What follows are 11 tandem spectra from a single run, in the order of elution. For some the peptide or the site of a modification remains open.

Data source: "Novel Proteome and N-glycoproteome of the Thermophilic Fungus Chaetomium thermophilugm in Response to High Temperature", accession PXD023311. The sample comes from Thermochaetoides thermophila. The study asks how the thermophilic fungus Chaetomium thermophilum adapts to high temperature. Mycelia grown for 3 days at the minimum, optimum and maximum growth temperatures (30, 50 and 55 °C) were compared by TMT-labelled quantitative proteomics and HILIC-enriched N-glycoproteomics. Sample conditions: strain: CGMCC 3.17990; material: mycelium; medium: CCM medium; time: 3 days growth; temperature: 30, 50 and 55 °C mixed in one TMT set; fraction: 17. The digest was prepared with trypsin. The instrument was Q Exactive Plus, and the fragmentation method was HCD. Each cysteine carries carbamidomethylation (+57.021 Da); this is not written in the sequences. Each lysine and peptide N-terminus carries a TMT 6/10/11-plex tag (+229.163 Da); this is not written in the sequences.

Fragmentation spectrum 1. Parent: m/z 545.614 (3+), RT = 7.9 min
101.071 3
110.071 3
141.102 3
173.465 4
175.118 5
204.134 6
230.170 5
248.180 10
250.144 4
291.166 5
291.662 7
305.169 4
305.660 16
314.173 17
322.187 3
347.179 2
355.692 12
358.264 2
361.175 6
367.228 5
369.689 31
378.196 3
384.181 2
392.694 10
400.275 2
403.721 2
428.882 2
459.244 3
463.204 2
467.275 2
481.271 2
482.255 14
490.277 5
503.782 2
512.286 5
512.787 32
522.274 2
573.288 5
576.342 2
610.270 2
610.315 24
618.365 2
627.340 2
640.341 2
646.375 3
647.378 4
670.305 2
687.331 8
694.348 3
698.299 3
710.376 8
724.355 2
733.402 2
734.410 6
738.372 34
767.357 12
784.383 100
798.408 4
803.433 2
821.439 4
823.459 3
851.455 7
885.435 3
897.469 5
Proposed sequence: HN[Deamidated]QQIPNNHFR - fair, 75% or HNQ[Deamidated]QIPNNHFR - speculative, 20%
The fragments leave the site open.
Labelled peaks for the leading candidate: y6+ 784.383 | b4+ 738.372 | b4++ 369.689 | b3+ 610.315 | b3++ 305.660 | b2+ 482.255 | y6-NH3+ 767.357 | y6++ 392.694 | a4+ 710.376 | y5+ 687.331 | b5+ 851.455 | b4-NH3++ 361.175 | y7+ 897.469 | y1+ 175.118 | b1+ 367.228 | cleaved tag 230.170 | y4+ 573.288 | a5+ 823.459 | y3+ 459.244 | immonium H 110.071 | y2+ 322.187 | immonium Q 101.071 | y6-NH3++ 384.181 | y5-NH3+ 670.305 | internal-PNNHF 610.270 | internal-PNNH 463.204

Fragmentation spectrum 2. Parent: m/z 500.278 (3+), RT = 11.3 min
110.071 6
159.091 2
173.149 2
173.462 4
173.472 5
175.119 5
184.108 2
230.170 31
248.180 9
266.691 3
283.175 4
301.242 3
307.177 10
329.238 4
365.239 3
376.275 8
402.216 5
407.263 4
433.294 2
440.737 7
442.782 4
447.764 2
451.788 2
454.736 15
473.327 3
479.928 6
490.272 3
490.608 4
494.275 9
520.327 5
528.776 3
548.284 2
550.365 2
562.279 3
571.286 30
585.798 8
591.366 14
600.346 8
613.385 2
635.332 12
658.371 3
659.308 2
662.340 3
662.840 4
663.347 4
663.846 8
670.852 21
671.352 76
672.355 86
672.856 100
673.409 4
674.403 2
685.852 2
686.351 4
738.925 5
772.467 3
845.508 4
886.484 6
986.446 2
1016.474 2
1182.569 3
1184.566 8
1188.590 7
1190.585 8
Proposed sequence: VNSQVEAGSK, carrying a sodium ion in place of a proton (+21.982 Da) at an undetermined site - tentative, 40% or another sequence or form - tentative, 60%
Labelled peaks: cleaved tag 230.170 | y4+ 591.366 | parent-H2O+++ 494.275 | y9++ 585.798 | y1+ 376.275 | y3+ 520.327 | b1+ 329.238 | a1+ 301.242 | b4+ 658.371 | y8++ 528.776

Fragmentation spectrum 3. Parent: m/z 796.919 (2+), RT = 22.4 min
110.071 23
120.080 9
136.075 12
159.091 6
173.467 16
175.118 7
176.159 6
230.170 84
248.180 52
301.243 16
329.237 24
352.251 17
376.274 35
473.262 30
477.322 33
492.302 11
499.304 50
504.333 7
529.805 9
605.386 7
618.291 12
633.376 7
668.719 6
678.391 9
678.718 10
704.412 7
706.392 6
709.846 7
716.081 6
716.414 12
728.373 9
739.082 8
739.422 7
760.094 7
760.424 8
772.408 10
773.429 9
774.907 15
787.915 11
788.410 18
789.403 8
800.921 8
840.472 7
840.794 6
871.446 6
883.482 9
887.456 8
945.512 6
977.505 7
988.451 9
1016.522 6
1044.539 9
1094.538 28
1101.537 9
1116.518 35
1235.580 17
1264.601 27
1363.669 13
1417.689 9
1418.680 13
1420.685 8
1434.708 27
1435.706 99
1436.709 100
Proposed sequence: VYLMENDTK plus a sodium ion in place of a proton (+21.982 Da), site not determined - good, 90%
Labelled peaks: cleaved tag 230.170 | b7+ 1116.518 | y1+ 376.274 | y2+ 477.322 | y8+ 1264.601 | b1+ 329.237 | parent-NH3++ 788.410 | a1+ 301.243 | immonium Y 136.075 | parent-H2O++ 787.915 | b2+ 492.302 | y7+ 1101.537 | y6+ 988.451 | b5+ 887.456 | b3+ 605.386 | y4+ 706.392

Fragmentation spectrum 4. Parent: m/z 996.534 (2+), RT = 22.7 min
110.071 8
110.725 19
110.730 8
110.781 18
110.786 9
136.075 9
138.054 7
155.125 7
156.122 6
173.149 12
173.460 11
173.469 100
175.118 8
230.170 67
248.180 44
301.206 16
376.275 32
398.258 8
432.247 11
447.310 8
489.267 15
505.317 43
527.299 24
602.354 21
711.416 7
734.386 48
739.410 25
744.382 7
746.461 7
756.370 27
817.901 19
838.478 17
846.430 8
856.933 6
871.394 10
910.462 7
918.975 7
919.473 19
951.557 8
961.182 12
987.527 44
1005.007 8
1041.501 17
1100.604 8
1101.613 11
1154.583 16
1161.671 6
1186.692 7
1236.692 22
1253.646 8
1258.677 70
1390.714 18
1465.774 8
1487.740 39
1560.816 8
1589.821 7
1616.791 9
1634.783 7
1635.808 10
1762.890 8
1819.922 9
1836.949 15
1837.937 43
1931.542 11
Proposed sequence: AMGLHVIGIDGGDEK, carrying a sodium ion in place of a proton (+21.982 Da) at an undetermined site - good, 90%
Labelled peaks: b10+ 1258.677 | cleaved tag 230.170 | y5+ 734.386 | parent-H2O++ 987.527 | y2+ 505.317 | b13+ 1487.740 | y1+ 376.275 | b5+ 739.410 | b4+ 602.354 | y11+ 1390.714 | y8+ 1041.501 | b6+ 838.478 | b1+ 301.206 | y9+ 1154.583 | b3+ 489.267 | b2+ 432.247 | y6+ 871.394 | b14+ 1616.791 | b7+ 951.557 | immonium H 110.071 | y14++ 846.430 | y10+ 1253.646 | y13+ 1560.816 | a5+ 711.416 | b13++ 744.382

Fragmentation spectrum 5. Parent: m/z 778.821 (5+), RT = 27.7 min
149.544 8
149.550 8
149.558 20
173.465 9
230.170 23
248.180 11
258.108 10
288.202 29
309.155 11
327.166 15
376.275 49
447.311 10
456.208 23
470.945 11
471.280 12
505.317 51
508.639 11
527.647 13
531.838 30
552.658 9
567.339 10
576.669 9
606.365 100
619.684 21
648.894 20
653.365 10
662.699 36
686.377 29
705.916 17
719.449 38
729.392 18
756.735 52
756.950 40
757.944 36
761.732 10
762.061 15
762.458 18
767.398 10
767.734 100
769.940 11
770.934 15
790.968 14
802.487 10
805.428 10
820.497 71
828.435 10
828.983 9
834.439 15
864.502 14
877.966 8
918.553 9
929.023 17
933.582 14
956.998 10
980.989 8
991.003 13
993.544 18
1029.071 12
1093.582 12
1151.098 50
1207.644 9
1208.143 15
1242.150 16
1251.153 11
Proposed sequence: LFTNKPHNLGFEEAEDLSPTQEITLTEK isolated at M+1 - firm, 98%
Formula: C166[13C]12H281N38[15N]3O55 | Share of listed intensity explained: 72% | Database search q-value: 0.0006 | Residues the ladder does not order: L1-K5, P6-H7, P19-E22
Labelled peaks: y3+ 606.365 | b16+++ 767.734 | y5+ 820.497 | y2+ 505.317 | b16++ 1151.098 | y1+ 376.275 | y4+ 719.449 | b13+++ 662.699 | b5++ 531.838 | b14+++ 686.377 | cleaved tag 230.170 | internal-PTQE 456.208 | b12+++ 619.684 | b7++ 648.894 | b9++ 762.458 | b13++ 993.544 | b15+++ 729.392 | b12++ 929.023 | b8++ 705.916 | b18-H2O++ 1242.150 | internal-PTQ 327.166 | b18+++ 834.439 | b17++ isotope 1208.143 | b11++ 864.502 | b10++ 790.968 | y6+ 933.582 | b10+++ 527.647 | b15++ 1093.582 | b14++ 1029.071 | b8+++ isotope 471.280 | internal-PTQ-H2O 309.155 | b8+++ 470.945 | b18++ 1251.153 | b9+++ 508.639 | y5-H2O+ 802.487 | b17+++ 805.428 | internal-QE 258.108 | b11+++ 576.669 | b17++ 1207.644

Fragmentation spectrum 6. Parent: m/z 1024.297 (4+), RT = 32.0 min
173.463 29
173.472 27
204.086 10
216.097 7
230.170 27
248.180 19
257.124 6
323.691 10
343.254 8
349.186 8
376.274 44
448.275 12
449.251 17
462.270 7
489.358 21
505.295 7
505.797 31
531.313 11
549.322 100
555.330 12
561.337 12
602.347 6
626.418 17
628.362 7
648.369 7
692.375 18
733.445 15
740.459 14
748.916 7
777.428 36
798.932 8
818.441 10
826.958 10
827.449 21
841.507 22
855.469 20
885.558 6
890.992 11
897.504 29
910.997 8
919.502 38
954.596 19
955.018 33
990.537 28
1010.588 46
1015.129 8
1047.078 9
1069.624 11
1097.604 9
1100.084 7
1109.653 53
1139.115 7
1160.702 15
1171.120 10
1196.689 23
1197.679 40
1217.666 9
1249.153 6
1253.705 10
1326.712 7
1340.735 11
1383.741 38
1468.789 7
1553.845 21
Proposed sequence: AFTPPPGLVSGSQQGVM[Oxidation]TLAAGAGVGIGEGADLTNHLK isolated at M+1 - firm, 99%
Formula: C174[13C]8H296N46[15N]2O56S | Share of listed intensity explained: 76% | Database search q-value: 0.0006 | Residues the ladder does not order: A1-F2, P4-G7, G15-V16, G30-A31
Labelled peaks: b3+ 549.322 | b9+ 1109.653 | b8+ 1010.588 | y1+ 376.274 | y9+ 1197.679 | y11+ 1383.741 | y17++ 919.502 | y13++ 777.428 | y18++ 955.018 | b7+ 897.504 | y19++ 990.537 | cleaved tag 230.170 | b10+ 1196.689 | y5+ 841.507 | y2+ 489.358 | y13+ 1553.845 | y15++ 855.469 | y6+ 954.596 | y11++ 692.375 | y3+ 626.418 | y4+ 740.459 | b2+ 448.275 | internal-PPPGLV 561.337 | y7+ 1069.624 | b3-H2O+ 531.313 | y16++ 890.992 | b12+ 1340.735 | y14-NH3++ 818.441 | y22++ 1171.120 | b11+ 1253.705 | y14++ 826.958 | y20++ 1047.078 | y21++ 1097.604 | y17-NH3++ 910.997 | internal-PPPG 349.186 | internal-SQ 216.097 | y10+ 1326.712 | y12++ 748.916 | b4-H2O+ 628.362 | y22-CH4SO++ 1139.115 | b13+ 1468.789 | internal-PPPGL 462.270 | internal-QQ 257.124 | y24++ 1249.153

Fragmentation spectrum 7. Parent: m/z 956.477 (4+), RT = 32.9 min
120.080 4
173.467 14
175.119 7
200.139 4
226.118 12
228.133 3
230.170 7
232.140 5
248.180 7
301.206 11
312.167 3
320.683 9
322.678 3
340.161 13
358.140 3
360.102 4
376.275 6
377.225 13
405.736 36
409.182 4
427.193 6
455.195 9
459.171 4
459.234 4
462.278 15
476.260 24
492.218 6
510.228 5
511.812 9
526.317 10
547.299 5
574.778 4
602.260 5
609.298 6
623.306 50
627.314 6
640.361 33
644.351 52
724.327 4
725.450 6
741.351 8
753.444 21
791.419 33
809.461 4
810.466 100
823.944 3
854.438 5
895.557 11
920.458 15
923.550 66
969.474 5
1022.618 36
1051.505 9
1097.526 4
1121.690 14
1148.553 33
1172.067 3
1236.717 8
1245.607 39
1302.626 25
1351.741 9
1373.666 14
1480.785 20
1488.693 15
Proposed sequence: APQNLGIVVDDEPQNSTVNIDAGPPMEFPAPFGR isolated at M+1 - tentative, 55% or APQNLGIVVDDEPQN[Deamidated]STVNIDAGPPMEFPAPFGR - speculative, 25% or APQNLGIVVDDEPQNSTVN[Deamidated]IDAGPPMEFPAPFGR - speculative, 15% or APQNLGIVVDDEPQ[Deamidated]NSTVNIDAGPPMEFPAPFGR - speculative, 5%
The 1 Da shift has two readings: isotope or deamidation.
Labelled peaks for the leading candidate: b6+ 810.466 | b7+ 923.550 | y6+ 644.351 | y11++ 623.306 | y11+ 1245.607 | b8+ 1022.618 | b4+ 640.361 | y10+ 1148.553 | y7+ 791.419 | y12+ 1302.626 | y4+ 476.260 | b5+ 753.444 | b12+ 1480.785 | y8+ 920.458 | y14+ 1488.693 | y13+ 1373.666 | b9+ 1121.690 | internal-PQN 340.161 | internal-PQ 226.118 | b1+ 301.206 | a7+ 895.557 | b3+ 526.317 | y9+ 1051.505 | b11+ 1351.741 | internal-PPME 455.195 | b10+ 1236.717 | cleaved tag 230.170 | y1+ 175.119 | internal-PQNS 427.193 | a5+ 725.450 | y2+ 232.140 | internal-PPMEF 602.260 | y5+ 547.299 | immonium F 120.080 | y4-NH3+ 459.234 | internal-VDDE 459.171 | internal-NL-CO 200.139 | y10++ 574.778 | internal-DDE 360.102 | y6++ 322.678 | internal-PME 358.140 | internal-NL 228.133

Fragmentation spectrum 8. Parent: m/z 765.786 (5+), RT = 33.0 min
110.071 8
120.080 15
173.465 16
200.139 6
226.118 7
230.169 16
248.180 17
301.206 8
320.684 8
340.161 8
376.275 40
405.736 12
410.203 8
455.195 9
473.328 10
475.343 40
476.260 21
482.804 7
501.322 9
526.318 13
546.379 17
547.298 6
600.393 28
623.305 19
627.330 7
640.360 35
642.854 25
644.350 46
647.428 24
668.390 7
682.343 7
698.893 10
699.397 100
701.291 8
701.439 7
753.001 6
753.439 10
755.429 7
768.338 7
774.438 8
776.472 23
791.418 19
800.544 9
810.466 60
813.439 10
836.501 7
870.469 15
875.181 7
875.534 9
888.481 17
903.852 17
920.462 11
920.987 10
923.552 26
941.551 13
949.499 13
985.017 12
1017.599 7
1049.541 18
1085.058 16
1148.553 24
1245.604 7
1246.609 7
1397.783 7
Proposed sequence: APQNLGIVVDDEPQNSTVNIDAGPPMEFPAPFGR isolated at M+3 - fair, 80% or another sequence or form - speculative, 20%
Labelled peaks: b6+ 810.466 | y6+ 644.350 | b4+ 640.360 | b7+ 923.552 | y10+ 1148.553 | y4+ 476.260 | y11++ 623.305 | y7+ 791.418 | cleaved tag 230.169 | immonium F 120.080 | b3+ 526.318 | y8+ 920.462 | b5+ 753.439 | internal-PPME 455.195 | internal-PQN 340.161 | b1+ 301.206 | y11+ isotope 1246.609 | internal-AGP 226.118 | y11+ 1245.604 | y5+ 547.298

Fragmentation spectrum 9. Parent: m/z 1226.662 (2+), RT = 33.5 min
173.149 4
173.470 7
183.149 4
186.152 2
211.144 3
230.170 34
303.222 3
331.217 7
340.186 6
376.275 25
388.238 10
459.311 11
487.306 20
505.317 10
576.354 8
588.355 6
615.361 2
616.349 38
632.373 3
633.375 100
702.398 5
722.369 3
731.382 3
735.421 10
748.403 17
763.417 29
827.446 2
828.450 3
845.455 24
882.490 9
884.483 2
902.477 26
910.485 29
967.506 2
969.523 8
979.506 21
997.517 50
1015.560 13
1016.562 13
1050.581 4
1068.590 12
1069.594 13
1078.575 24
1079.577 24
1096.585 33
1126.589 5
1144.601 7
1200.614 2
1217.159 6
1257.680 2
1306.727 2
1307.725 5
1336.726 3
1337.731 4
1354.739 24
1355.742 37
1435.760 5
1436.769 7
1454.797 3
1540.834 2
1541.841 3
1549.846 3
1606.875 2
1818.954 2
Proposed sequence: TGVEFFSVPIELGPN[Deamidated]GAEK isolated at M+2 - good, 90%
Formula: C107[13C]8H178N22[15N]2O34 | Share of listed intensity explained: 95% | Residues the ladder does not order: none
Labelled peaks: y4+ 633.375 | b7+ 997.517 | b4+ 616.349 | y11+ isotope 1355.742 | cleaved tag 230.170 | b8+ 1096.585 | b6+ 910.485 | b5+ 763.417 | y7+ 902.477 | y1+ 376.275 | y11+ 1354.739 | b8-H2O+ isotope 1079.577 | y6+ 845.455 | b8-H2O+ 1078.575 | b7-H2O+ 979.506 | b3+ 487.306 | y5+ 748.403 | y8+ isotope 1016.562 | a8+ isotope 1069.594 | y8+ 1015.560 | a8+ 1068.590 | a3+ 459.311 | y2+ 505.317 | b2+ 388.238 | a5+ 735.421 | a6+ 882.490 | y3+ 576.354 | a7+ 969.523 | y9+ 1144.601 | y12-NH3+ 1436.769 | b1+ 331.217 | internal-PIE 340.186 | parent-NH3++ 1217.159 | a4+ 588.355 | b11+ 1435.760 | b10+ isotope 1307.725 | y9-H2O+ 1126.589 | y11-H2O+ isotope 1337.731 | internal-PI-CO 183.149 | a1+ 303.222 | y11-H2O+ 1336.726 | y13+ isotope 1541.841 | internal-PI 211.144 | y5-NH3+ 731.382 | y6-H2O+ isotope 828.450 | y10+ 1257.680 | b10+ 1306.727 | y6-H2O+ 827.446 | y13+ 1540.834 | y4-H2O+ 615.361

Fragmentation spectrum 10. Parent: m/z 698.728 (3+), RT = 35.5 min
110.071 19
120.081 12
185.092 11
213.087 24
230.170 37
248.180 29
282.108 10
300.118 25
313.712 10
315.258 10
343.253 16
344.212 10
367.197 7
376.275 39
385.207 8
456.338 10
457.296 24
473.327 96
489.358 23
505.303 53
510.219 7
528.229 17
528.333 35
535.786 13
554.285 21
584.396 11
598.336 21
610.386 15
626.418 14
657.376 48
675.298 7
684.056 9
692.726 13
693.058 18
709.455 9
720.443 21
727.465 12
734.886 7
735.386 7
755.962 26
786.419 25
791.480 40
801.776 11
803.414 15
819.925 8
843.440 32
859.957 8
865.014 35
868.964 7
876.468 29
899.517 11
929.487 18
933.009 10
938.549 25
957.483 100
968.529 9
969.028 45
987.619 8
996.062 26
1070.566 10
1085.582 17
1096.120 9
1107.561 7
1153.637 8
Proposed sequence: ILQWEADFLTHLK + a sodium ion in place of a proton (+21.982 Da) (site open) - good, 90%
Labelled peaks: y1+ 376.275 | cleaved tag 230.170 | y12++ 876.468 | y2+ 489.358 | y8++ 598.336 | immonium H 110.071 | parent-NH3+++ 693.058 | b1+ 343.253 | b11++ 803.414 | y3+ 626.418 | parent-H2O+++ 692.726 | immonium F 120.081 | y4+ 727.465 | b3+ 584.396 | b5+ 899.517 | y3++ 313.712 | b2+ 456.338 | a1+ 315.258 | y4-H2O+ 709.455 | y11++ 819.925 | y6+ 987.619 | b12++ 859.957 | b7+ 1107.561

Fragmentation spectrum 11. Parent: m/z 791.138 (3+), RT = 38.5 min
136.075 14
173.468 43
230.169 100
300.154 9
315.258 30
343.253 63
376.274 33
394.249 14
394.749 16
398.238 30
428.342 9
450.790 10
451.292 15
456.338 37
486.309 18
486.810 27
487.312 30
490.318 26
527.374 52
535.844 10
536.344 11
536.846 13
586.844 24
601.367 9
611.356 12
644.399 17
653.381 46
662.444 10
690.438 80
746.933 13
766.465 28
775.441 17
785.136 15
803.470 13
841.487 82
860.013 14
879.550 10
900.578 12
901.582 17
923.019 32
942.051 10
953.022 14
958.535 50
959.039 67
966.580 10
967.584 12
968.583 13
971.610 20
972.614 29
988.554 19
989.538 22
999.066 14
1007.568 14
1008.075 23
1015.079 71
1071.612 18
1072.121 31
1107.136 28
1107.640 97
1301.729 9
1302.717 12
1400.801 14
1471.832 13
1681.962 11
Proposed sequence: LIAYPIAVEALSLIYNK plus a sodium ion in place of a proton (+21.982 Da), site not determined - good, 90%
Labelled peaks: cleaved tag 230.169 | y13++ 841.487 | b4+ 690.438 | y16++ 1015.079 | y15++ isotope 959.039 | b1+ 343.253 | b3+ 527.374 | y15++ 958.535 | y3+ 653.381 | b2+ 456.338 | y1+ 376.274 | y14++ 923.019 | a1+ 315.258 | y4+ 766.465 | y2+ 490.318 | b7+ 971.610 | parent-H2O+++ 785.136 | immonium Y 136.075 | y10+ 1400.801 | y6+ 2nd isotope 968.583 | y11+ 1471.832 | b6+ 900.578 | y6+ isotope 967.584 | y13+ 1681.962 | y6+ 966.580 | y5+ 879.550 | a4+ 662.444 | a2+ 428.342 | y9+ 1301.729